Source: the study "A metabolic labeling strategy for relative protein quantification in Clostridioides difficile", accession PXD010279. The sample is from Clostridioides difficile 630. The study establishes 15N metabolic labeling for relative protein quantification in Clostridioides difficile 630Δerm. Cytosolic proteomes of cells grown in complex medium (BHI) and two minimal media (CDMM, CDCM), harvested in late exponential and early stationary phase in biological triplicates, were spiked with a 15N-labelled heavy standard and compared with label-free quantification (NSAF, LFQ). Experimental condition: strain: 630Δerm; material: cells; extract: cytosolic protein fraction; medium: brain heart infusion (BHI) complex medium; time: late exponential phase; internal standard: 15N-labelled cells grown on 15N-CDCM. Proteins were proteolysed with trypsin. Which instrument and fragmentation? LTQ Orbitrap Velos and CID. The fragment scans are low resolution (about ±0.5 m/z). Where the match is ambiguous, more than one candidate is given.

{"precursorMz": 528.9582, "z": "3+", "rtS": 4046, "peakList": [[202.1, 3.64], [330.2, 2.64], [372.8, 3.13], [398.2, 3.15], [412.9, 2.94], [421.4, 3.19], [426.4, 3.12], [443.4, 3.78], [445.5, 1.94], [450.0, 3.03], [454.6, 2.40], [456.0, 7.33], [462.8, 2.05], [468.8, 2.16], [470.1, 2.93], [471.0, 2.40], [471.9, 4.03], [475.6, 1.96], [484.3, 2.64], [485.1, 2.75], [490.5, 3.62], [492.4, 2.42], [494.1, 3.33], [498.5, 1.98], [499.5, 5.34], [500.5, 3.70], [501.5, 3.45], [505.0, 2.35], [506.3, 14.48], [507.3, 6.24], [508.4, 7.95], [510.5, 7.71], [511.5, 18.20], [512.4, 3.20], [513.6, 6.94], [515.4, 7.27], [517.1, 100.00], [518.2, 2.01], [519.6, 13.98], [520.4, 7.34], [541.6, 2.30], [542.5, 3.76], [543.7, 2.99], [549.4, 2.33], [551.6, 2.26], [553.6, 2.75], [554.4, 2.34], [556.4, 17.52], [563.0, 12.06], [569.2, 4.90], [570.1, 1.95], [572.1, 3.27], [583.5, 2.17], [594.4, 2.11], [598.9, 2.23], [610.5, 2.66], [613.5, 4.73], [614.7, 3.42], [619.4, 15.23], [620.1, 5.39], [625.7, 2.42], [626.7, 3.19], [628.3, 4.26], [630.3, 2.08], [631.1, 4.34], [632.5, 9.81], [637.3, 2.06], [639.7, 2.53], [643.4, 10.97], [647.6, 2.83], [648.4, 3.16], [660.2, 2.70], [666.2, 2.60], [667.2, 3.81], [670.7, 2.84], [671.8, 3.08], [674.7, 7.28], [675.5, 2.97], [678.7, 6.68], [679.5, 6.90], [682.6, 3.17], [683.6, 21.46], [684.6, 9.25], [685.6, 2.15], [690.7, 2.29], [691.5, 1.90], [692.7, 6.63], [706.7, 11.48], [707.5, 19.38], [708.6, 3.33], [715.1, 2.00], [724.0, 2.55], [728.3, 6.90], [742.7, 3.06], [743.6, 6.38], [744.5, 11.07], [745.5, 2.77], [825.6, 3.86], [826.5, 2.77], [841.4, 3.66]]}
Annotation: 556.4 y6 | 643.4 y7 | 744.5 y8 | 202.1 b2 | 330.2 b3 | 841.4 b8 | 563.0 y12-H2O 2+ | 619.4 y13-H2O 2+ | 683.6 y14-H2O 2+ | 506.3 b10-H2O 2+ | 745.5 y8 M+1
Candidates, best first:
- SNQLVDALTSGPLAAK | firm
Modifications: none
Calculated mass: 1583.8519 Da
Precursor error: +0.6 ppm
Intensity explained: 20%
Bonds covered: 5 of 15